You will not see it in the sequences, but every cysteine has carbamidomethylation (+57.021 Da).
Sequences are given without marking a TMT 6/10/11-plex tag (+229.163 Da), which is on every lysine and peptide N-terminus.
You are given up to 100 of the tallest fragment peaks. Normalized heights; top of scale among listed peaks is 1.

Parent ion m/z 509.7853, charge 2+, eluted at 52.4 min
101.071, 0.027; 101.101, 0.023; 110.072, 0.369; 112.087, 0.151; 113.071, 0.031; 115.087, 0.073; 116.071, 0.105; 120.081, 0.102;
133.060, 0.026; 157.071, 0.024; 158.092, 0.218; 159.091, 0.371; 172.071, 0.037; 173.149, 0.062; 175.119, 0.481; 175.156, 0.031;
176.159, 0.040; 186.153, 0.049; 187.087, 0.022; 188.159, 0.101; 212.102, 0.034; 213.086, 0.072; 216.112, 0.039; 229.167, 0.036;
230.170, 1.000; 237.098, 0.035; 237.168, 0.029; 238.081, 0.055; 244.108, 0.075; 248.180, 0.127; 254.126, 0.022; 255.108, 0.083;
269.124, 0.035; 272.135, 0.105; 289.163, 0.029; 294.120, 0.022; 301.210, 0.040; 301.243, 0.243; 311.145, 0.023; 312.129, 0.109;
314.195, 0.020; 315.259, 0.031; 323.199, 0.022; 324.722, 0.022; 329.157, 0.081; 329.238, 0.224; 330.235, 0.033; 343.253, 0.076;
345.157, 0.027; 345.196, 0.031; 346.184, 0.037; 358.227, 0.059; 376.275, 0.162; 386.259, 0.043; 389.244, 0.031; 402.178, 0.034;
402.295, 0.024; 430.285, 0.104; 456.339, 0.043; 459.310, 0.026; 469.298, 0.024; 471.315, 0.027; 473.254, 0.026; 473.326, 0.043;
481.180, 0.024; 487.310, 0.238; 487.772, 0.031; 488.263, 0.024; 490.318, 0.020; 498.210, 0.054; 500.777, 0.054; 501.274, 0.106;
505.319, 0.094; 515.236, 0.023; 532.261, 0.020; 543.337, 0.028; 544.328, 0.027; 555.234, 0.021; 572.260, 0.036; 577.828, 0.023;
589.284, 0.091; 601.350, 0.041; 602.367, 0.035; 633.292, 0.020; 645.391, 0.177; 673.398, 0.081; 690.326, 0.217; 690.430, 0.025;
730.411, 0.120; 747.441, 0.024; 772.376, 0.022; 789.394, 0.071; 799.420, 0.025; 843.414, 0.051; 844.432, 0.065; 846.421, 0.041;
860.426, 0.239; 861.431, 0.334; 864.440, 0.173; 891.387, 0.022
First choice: VTGWGNR, confident
Mods: only the fixed ones | Elemental formula: C42[13C]4H72N13[15N]O12 | Monoisotopic mass: 1017.5559 Da | Cleavages seen: 6 of 6 | Species: Bos taurus | Order taken from the database: none
Annotated peaks: {"175.119": "y1", "289.163": "y2", "346.184": "y3", "532.261": "y4", "589.284": "y5", "690.326": "y6", "329.238": "b1", "430.285": "b2", "487.310": "b3", "673.398": "b4", "730.411": "b5", "158.092": "y1-NH3", "272.135": "y2-NH3", "329.157": "y3-NH3", "515.236": "y4-NH3", "572.260": "y5-NH3", "469.298": "b3-H2O", "301.243": "a1", "402.295": "a2", "459.310": "a3", "645.391": "a4", "500.777": "prec-H2O 2+", "501.274": "prec-NH3 2+", "345.157": "int. TGW", "402.178": "int. TGWG", "112.087": "R-NH3 immonium", "159.091": "W immonium", "230.170": "tag ion"}

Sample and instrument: The sample originates from Bos taurus. Recorded for this sample: strain: Holstein; material: blood plasma. Protein digestion was performed with trypsin. The experiment used Q Exactive Plus as its mass spectrometer.